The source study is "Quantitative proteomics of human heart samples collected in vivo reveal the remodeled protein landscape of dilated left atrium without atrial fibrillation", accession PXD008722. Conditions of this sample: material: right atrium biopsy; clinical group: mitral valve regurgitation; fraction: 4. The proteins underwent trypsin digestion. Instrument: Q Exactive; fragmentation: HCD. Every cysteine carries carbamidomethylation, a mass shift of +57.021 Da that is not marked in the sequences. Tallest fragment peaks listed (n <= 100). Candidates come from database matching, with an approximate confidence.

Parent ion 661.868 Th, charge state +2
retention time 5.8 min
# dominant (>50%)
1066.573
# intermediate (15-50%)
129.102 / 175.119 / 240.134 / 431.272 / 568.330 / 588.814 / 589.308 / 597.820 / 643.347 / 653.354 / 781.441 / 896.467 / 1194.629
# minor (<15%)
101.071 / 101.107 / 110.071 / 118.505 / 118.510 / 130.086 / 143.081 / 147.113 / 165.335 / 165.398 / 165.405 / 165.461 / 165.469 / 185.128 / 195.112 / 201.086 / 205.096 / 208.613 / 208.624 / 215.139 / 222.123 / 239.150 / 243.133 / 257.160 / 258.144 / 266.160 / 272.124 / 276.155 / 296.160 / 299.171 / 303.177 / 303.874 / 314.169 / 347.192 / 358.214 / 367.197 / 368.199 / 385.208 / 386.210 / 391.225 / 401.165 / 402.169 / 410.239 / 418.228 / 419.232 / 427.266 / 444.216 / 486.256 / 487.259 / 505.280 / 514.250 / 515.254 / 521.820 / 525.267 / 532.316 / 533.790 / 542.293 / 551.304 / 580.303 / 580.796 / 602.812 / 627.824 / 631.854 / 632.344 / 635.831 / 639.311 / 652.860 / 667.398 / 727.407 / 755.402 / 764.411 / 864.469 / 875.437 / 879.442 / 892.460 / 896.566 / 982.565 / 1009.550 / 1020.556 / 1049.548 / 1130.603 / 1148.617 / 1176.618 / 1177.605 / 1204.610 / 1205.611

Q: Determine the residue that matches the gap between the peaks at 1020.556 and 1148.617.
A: It works out to 128.061, which fits glutamine (Q) (residue mass 128.059).

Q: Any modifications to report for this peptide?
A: No reportable modification.

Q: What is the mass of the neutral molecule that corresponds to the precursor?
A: From (m/z − 1.00728) × 2 we get 1321.721 Da.

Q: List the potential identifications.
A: {"KQGLDNVHKQR": "secure, 99%"}

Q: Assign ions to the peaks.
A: imm. Q 101.071; a1 101.107; imm. H 110.071; y1 175.119; b2-H2O 239.150; b2-NH3 240.134; b2 257.160; internal HK 266.160; internal QGL 299.171; y2 303.177; y6(2+) 391.225; b4-NH3 410.239; b4 427.266; y3 431.272; y8(2+) 505.280; b5-NH3 525.267; y9(2+) 533.790; b5 542.293; y4-NH3 551.304; y4 568.330; y10-H2O(2+) 588.814; y10-NH3(2+) 589.308; y10(2+) 597.820; b6-NH3 639.311; p-H2O(2+) 652.860; p-NH3(2+) 653.354; y5 667.398; a7 727.407; b7 755.402; y6-NH3 764.411; y6 781.441; a8 864.469; b8-NH3 875.437; y7-NH3 879.442; b8 892.460; y7 896.467; y8 1009.550; b9 1020.556; y9-NH3 1049.548; y9 1066.573; b10-H2O 1130.603; b10 1148.617; y10-H2O 1176.618; y10-NH3 1177.605; y10 1194.629

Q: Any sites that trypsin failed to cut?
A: 2 found, after K1 and K9.

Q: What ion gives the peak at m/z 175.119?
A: The m/z 175.119 peak is y1, meaning the last residue (R), charge 1+.

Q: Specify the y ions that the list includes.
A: y1, y2, y3, y4, y5, y6, y7, y8, y9 and y10.

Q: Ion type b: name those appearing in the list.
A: b2, b4, b5, b7, b8, b9 and b10.